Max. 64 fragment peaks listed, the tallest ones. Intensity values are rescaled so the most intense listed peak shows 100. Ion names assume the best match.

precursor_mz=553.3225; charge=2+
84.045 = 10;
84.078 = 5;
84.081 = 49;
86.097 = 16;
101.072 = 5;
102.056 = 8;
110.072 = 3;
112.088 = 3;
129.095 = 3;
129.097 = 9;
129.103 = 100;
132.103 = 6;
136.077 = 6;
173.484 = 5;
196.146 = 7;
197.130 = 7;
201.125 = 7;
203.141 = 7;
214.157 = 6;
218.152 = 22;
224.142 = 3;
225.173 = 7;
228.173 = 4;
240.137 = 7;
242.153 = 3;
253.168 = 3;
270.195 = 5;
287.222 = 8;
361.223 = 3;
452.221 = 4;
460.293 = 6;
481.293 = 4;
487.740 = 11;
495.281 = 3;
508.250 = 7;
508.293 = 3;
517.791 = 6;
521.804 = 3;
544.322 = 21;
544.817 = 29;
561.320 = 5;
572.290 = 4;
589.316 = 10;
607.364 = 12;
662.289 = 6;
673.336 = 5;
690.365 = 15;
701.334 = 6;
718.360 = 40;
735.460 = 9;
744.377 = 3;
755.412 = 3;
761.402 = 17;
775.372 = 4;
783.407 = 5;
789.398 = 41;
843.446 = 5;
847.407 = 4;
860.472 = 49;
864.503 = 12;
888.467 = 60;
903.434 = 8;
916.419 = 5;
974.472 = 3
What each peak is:
  361.223 y3
  460.293 y4
  607.364 y5
  735.460 y6
  864.503 y7
  242.153 b2
  224.142 b2-18
  101.072 a1
  214.157 a2
  544.322 parent-18(2+)
  544.817 parent-17(2+)
  84.045 immonium E-18
  84.081 immonium K-17
  86.097 immonium L/I
  102.056 immonium E
  112.088 immonium R-17
Interpretation: QLEKFVRSV
Reliability: 0.99
Molecular formula: C50H84N14O14 | Mass error: +1.2 ppm | Explained intensity: 26% | Taxon: Homo sapiens

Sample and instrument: This one is from Homo sapiens. Recorded for this sample: run type: fraction series; strain: SK-N-MC expressing HLA-A*02:01; material: cells; health: Ewing sarcoma; treatment: interferon gamma; dose: 100 IU/mL; time: 24 h; extract: HLA class I peptides (bb7.2 immunoprecipitation); fraction: 8. No protease was used to prepare these peptides. Fragment spectra were generated by HCD and measured on Orbitrap Fusion.